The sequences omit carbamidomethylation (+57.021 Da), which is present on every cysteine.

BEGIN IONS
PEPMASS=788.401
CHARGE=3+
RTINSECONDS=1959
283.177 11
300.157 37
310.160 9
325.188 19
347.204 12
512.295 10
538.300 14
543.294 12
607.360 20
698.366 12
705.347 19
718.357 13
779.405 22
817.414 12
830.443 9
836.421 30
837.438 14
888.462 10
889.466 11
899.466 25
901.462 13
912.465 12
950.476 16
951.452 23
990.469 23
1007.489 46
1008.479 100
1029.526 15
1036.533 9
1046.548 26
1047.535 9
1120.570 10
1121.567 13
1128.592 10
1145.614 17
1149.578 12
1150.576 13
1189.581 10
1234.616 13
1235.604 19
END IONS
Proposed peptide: VLESFEPVQVNIGN[+0.9840]GGDFLATR
Estimated probability: 0.75
Alternatives: VLESFEPVQVN[+0.9840]IGNGGDFLATR (0.15)
The site of the modification is ambiguous.
Precursor neutral mass: 2362.181 Da
Peak annotations, taking the likeliest candidate: 325.19: int PVQ | 347.20: y3 | 538.30: int PVQVN | 607.36: y5 | 705.35: b6 | 779.41: y7 | 836.42: y8 | 901.46: b8 | 951.45: y9 | 990.47: y10-H2O | 1008.48: y10 | 1029.53: b9 | 1121.57: y11 | 1128.59: b10 | 1235.60: y12

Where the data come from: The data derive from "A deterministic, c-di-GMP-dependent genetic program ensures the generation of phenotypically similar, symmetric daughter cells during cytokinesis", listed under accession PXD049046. Sample from Myxococcus xanthus. The sample: material: cells; treatment: biotin 100 µM and cephalexin 35 µg/ml; time: 4 h; medium: 1% CTT liquid medium; extract: streptavidin enrichment of biotinylated proteins, on-bead tryptic digest. Digestion was done with trypsin. These are HCD spectra acquired on Orbitrap Exploris 480.